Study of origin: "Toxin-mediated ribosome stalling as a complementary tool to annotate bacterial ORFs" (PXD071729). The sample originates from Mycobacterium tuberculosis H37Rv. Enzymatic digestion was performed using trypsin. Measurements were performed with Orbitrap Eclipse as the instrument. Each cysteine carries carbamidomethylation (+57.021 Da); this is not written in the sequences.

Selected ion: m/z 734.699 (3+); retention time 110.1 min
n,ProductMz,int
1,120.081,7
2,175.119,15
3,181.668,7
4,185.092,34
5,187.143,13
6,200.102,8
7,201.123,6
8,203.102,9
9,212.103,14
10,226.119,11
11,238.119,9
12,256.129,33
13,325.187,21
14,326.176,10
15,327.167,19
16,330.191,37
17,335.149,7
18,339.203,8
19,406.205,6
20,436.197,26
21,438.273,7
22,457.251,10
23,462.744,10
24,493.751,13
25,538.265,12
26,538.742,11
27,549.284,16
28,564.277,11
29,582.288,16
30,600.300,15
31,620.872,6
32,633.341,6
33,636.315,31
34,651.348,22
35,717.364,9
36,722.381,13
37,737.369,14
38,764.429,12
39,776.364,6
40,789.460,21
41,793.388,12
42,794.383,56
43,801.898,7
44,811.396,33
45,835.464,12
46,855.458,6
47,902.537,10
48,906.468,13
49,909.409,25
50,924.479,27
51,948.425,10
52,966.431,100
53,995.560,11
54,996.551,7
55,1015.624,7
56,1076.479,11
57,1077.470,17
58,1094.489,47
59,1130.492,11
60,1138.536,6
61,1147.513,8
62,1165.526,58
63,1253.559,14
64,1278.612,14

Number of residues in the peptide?
22 residues in total.

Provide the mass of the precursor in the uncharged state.
Result 2201.075 Da; calc: (m/z − 1.00728) × 3.

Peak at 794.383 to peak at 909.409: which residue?
Taking the difference yields 115.026, in agreement with aspartate (D), residue mass 115.027.

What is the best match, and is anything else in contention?
1. TTAPSAAPNILAQGDGTSITCR (confidence 0.99)

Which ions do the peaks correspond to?
- 175.119: y1+
- 335.149: y2+
- 436.197: y3+
- 549.284: y4+
- 636.315: y5+
- 794.383: y7+
- 909.409: y8+
- 966.431: y9+
- 1094.489: y10+
- 1165.526: y11+
- 1278.612: y12+
- 801.898: y15++
- 203.102: b2+
- 600.300: b7+
- 811.396: b9+
- 924.479: b10+
- 948.425: y9-H2O+
- 1076.479: y10-H2O+
- 1077.470: y10-NH3+
- 538.742: y10-H2O++
- 1147.513: y11-H2O+
- 185.092: b2-H2O+
- 256.129: b3-H2O+
- 582.288: b7-H2O+
- 793.388: b9-H2O+
- 906.468: b10-H2O+
- 200.102: internal-AQ
- 201.123: internal-SI
- 212.103: internal-PN
- 325.187: internal-PNI
- 327.167: internal-APSA
- 438.273: internal-PNIL
- 538.265: internal-PSAAPN

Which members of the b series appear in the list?
b2, b7, b9 and b10.